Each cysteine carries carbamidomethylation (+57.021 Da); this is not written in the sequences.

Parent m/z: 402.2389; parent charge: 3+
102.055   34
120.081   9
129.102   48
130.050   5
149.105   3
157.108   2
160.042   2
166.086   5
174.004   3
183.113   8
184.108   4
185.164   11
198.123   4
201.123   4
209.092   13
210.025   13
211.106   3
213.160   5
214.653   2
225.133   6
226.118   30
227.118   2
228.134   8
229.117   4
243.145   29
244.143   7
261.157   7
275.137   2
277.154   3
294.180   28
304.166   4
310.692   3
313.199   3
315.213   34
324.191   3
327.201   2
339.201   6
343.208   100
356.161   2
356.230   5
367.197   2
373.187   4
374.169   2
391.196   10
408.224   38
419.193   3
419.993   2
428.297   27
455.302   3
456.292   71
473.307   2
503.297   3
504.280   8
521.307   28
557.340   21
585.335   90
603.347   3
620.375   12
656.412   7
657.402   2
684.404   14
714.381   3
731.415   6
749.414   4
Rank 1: RSVIEVINKF
Reliability: near certain
Modified residues: none | Chemical formula: C55H93N15O15 | Monoisotopic mass: 1203.6976 Da | Bond coverage: 8 of 9 | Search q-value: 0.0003 | Protein: Inactive phospholipase C-like protein 1 (PLCL1, Q15111) | Residues: 469-478 | Taxon: Homo sapiens
Assigned peaks: 102.055 Imm-E, 120.081 Imm-F, 166.086 y1, 185.164 internal VI-CO, 201.123 internal EV-CO, 211.106 internal EV-H2O, 213.160 internal VI, 228.134 internal IN, 229.117 internal EV, 243.145 internal NK, 244.143 b2, 261.157 y4 2+, 277.154 y2-NH3, 294.180 y2, 310.692 y5 2+, 315.213 a3, 327.201 internal VIN, 343.208 b3, 356.230 internal INK, 391.196 y3-NH3, 408.224 y3, 428.297 a4, 456.292 b4, 503.297 y4-H2O, 504.280 y4-NH3, 521.307 y4, 557.340 a5, 585.335 b5, 603.347 y5-NH3, 620.375 y5, 656.412 a6, 684.404 b6, 749.414 y6

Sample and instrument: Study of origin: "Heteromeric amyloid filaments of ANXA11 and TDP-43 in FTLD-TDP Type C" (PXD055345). The sample analysed here came from Homo sapiens. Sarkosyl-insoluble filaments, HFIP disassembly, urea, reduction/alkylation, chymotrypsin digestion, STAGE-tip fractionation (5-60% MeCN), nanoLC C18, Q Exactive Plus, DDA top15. Recorded for this sample: material: prefrontal cortex, sarkosyl-insoluble filament extract; clinical group: FTLD-TDP type C; extract: sarkosyl-insoluble, chymotrypsin digest; fraction: 1. Peptides were produced with chymotrypsin as the protease. Mass spectrometer Q Exactive Plus, fragmentation HCD.